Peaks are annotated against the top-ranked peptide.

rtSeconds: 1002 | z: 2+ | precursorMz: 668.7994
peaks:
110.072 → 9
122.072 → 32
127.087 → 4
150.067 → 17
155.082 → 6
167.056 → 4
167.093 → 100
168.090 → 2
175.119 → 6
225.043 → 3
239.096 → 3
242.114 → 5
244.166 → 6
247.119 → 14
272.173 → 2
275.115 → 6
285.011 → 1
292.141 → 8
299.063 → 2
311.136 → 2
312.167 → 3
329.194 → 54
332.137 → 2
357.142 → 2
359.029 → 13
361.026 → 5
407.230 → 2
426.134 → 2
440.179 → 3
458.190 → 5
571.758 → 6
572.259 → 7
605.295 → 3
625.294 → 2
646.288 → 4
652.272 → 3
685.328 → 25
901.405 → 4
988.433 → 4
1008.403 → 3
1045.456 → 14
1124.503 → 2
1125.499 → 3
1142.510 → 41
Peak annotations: 175.119: y1 +R; 272.173: y2 +P; 329.194: y3 +G; 685.328: y7; 901.405: y9 +SE; 988.433: y10 +S; 1045.456: y11 +G; 1142.510: y12 +P; 571.758: y12^2+; 292.141: b2 +H(+57.02)P; 652.272: b6; 1008.403: b10; 312.167: y3-17; 1124.503: y12-18; 167.093: a1; 127.087: PG-28 internal; 155.082: PG internal; 242.114: PGS internal; 357.142: PGSD internal; 458.190: PGSSE internal; 110.072: imm H; 572.259: y12^2+ 13C; 1125.499: y12-18 13C
Candidate peptides:
- H(+57.02)PGSSEPGSDGPR (confidence 0.50)
- (+57.02)-HPGSSEPGSDGPR (confidence 0.40)
Same sequence; the site is what is uncertain.
Precursor neutral mass: 1335.584 Da

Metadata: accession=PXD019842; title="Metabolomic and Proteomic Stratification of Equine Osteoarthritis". Sample from Equus caballus. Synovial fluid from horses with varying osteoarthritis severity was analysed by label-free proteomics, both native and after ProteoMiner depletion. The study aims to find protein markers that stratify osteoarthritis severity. Conditions of this sample: material: synovial fluid; extract: native (no depletion). For digestion, trypsin was used. MS used: Q Exactive.